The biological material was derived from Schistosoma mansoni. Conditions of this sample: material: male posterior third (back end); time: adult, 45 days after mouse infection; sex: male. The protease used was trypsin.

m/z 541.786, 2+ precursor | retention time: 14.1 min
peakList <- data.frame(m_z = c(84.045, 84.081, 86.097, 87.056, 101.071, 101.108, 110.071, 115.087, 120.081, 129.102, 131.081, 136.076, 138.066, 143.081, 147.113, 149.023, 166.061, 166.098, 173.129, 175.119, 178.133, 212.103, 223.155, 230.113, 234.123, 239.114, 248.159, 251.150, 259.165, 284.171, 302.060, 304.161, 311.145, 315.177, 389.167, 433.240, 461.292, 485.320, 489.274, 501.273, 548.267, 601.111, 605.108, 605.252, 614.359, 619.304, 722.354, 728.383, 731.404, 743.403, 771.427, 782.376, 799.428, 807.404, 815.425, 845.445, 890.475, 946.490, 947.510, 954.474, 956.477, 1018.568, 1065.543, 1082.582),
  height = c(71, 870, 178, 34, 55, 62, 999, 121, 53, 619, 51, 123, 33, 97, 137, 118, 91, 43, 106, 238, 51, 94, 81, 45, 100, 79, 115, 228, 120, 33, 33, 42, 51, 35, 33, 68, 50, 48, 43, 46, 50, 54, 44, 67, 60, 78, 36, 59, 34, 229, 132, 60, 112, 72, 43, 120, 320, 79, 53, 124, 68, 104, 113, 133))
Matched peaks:
mz,ion
84.045,immonium E-H2O
84.081,immonium K-NH3
101.108,a1
120.081,immonium F
175.119,y1
485.320,y4-CH4SO
614.359,y5-CH4SO
743.403,y6-CH4SO
807.404,y6
890.475,y7-CH4SO
954.474,y7
Rank 1: KFEEM(ox)VKR (90%)
PTMs: oxidation on M5
Molecular formula: C47H79N13O14S
Matched intensity: 28%
Cleavages seen: 3 of 7
Taxon: Schistosoma mansoni
Measured neutral mass: 1081.557 Da
Residues the ladder does not order: E3-K7